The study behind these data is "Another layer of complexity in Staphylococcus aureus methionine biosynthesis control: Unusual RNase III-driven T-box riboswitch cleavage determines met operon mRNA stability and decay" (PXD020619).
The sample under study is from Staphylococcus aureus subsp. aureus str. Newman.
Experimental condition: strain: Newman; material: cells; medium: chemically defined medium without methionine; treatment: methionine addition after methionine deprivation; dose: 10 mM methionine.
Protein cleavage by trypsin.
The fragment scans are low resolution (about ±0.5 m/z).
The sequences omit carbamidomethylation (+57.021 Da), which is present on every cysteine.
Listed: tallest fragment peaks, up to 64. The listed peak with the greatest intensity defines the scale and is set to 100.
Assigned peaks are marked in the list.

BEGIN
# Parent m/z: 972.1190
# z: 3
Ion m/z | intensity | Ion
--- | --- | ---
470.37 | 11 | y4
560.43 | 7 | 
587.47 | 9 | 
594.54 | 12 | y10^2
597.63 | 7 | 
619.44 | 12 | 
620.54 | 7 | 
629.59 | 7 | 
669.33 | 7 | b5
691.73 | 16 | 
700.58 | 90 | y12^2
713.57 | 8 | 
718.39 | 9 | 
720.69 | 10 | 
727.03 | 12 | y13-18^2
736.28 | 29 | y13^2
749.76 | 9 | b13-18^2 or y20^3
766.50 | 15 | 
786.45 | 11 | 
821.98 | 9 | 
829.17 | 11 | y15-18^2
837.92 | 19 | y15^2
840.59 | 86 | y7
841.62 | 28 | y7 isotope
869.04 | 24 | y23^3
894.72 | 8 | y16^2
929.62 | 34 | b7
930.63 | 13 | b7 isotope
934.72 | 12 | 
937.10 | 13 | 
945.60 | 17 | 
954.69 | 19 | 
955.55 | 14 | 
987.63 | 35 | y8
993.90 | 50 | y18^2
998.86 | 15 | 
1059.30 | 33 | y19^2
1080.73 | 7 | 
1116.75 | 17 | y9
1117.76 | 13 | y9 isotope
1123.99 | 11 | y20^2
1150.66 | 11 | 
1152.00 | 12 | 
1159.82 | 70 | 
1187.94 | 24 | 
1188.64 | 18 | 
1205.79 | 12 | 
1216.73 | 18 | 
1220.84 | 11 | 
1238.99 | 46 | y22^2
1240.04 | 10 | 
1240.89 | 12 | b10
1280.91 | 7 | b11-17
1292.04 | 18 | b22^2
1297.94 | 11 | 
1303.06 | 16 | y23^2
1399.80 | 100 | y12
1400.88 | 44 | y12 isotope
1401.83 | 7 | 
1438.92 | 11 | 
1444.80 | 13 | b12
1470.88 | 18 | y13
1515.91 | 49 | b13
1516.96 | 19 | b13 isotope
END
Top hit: YFKTEEMPTLGFAPDAEFPCIHGEK
Confidence in the match: 99%
Other possibilities: none
Formula: C133H192N30O40S2
Mass error: -0.1 ppm
Share of listed intensity explained: 67%
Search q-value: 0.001
Protein: Putative dipeptidase SAV1751 (SAV1751, Q7A2R1)
Position in protein: 159-183
Species: Staphylococcus aureus